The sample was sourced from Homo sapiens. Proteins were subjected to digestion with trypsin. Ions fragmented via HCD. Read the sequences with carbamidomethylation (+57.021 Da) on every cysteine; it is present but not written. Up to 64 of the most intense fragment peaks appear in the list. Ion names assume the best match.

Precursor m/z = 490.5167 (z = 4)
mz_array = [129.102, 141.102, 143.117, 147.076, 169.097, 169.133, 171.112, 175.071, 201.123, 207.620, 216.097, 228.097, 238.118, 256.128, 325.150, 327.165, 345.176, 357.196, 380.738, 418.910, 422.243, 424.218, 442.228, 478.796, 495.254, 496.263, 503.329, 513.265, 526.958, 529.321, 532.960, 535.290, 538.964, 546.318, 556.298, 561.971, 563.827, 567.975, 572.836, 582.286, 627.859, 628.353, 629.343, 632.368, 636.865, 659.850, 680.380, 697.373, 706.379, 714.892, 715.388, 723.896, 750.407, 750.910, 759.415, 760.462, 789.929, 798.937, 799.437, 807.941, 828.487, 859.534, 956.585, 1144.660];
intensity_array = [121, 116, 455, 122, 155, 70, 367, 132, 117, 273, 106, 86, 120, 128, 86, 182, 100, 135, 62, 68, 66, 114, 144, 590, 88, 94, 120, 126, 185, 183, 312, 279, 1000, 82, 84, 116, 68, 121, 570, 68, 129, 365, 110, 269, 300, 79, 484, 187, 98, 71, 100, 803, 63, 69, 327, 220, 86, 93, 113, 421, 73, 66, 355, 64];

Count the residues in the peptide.
Residue count: 19.

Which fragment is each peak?
503.329: y4 | 632.368: y5 +E | 760.462: y6 +K | 380.738: y6++ | 859.534: y7 +V | 956.585: y8 +P | 478.796: y8++ | 529.321: y9++ +T | 1144.660: y10 +S | 572.836: y10++ | 636.865: y11++ +Q | 680.380: y12++ +S | 723.896: y13++ +S | 759.415: y14++ +A | 807.941: y15++ +P | 538.964: y15+++ | 567.975: y16+++ +S | 171.112: b2 +VA | 345.176: b4 +SS | 442.228: b5 +P | 513.265: b6 +A | 129.102: y1-H2O | 563.827: y10-H2O++ | 627.859: y11-H2O++ | 628.353: y11-NH3++ | 714.892: y13-H2O++ | 715.388: y13-NH3++ | 750.407: y14-H2O++ | 798.937: y15-H2O++ | 327.165: b4-H2O | 424.218: b5-H2O | 495.254: b6-H2O | 582.286: b7-H2O | 143.117: a2 | 141.102: internal PA-CO | 147.076: internal SS-CO | 169.097: internal PA | 175.071: internal SS | 201.123: internal TV | 216.097: internal SQ | 238.118: internal SPA-H2O | 256.128: internal SPA | 750.910: y14-H2O++ M+1 | 799.437: y15-H2O++ M+1

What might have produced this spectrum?
VASSPASSQSTPVKETVRK
Assignment confidence: confident

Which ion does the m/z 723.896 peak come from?
Identity of m/z 723.896: y13++ - the last 13 residues (SSQSTPVKETVRK), charge 2+.